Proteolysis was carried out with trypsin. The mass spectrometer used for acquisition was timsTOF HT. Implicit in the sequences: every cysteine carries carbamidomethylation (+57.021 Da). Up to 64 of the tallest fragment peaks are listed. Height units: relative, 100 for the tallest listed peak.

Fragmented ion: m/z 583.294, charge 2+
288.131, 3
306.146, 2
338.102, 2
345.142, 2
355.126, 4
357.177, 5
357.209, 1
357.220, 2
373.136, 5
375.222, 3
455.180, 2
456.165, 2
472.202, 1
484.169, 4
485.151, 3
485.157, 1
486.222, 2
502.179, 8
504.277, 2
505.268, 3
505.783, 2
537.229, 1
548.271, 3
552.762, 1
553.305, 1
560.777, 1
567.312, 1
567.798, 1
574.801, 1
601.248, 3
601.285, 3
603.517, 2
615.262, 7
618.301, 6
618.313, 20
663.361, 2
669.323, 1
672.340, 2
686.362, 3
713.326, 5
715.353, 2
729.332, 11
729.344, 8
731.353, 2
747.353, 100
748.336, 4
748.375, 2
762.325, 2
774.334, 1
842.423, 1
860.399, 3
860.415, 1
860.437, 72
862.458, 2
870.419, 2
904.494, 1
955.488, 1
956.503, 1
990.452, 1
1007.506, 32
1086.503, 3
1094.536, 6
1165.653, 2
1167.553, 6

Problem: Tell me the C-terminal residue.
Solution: It is lysine (K).

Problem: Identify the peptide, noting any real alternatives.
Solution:
  ASFIENEEVK - almost certain

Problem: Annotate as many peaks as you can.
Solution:
747.353	y6
860.437	y7
1007.506	y8
618.313	y5
502.179	internal ENEE
729.344	y6-H2O
1094.536	y9
357.177	internal IEN
373.136	internal ENE
355.126	internal ENE-H2O
288.131	b3-H2O
375.222	y3
548.271	b5
601.285	y5-NH3
306.146	b3
486.222	internal IENE
774.334	b7-NH3
357.209	y3-H2O
472.202	internal NEEV
842.423	y7-H2O

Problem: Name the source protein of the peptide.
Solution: ABC transporter ATPase (D1632_01070, A0A3M7LET6), residues 103 to 112.

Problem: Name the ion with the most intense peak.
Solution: m/z 747.353 is due to y6, that is, the last 6 residues (ENEEVK), charge 1+.